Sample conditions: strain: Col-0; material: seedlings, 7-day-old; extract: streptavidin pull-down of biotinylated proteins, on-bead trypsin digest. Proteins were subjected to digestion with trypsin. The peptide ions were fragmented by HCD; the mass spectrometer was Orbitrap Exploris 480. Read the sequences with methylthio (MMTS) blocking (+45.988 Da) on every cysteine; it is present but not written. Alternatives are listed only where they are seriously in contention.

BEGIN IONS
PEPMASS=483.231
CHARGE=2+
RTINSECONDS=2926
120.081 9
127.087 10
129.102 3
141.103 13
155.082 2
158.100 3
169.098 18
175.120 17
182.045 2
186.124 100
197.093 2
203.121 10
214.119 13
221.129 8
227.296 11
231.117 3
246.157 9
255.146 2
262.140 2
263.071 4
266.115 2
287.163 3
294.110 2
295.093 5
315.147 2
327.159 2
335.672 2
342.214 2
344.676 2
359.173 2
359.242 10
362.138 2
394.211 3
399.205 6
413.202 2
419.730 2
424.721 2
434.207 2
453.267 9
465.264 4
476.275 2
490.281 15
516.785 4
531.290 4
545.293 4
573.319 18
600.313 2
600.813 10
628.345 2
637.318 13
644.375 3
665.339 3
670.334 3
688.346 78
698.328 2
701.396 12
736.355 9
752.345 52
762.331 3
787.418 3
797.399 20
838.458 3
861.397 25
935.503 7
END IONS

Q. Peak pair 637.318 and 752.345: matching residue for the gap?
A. The observed gap, 115.027, agrees with the residue mass of aspartate (D), 115.027.

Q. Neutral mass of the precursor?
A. Using (m/z − 1.00728) × 2, the mass is 964.447 Da.

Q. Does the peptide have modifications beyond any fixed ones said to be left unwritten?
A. Yes, specifically oxidation on M4.

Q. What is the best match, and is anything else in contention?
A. NVDM(+15.99)MLAR (98%)

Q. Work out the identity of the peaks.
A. 175.120 y1+ | 186.124 a2+ | 197.093 b2-NH3+ | 214.119 b2+ | 246.157 y2+ | 342.214 y3-NH3+ | 359.242 y3+ | 362.138 int VDM(+15.99) | 490.281 y4+ | 573.319 y5-CH4SO+ | 637.318 y5+ | 688.346 y6-CH4SO+ | 752.345 y6+ | 787.418 y7-CH4SO+

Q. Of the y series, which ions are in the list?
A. y1, y2, y3, y4, y5 and y6.

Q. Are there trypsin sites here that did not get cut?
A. No missed cleavages.

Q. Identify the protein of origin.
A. Phragmoplastin DRP1E (DRP1E, Q9FNX5), residues 257 to 264; it is shared, with other genes numbering 2.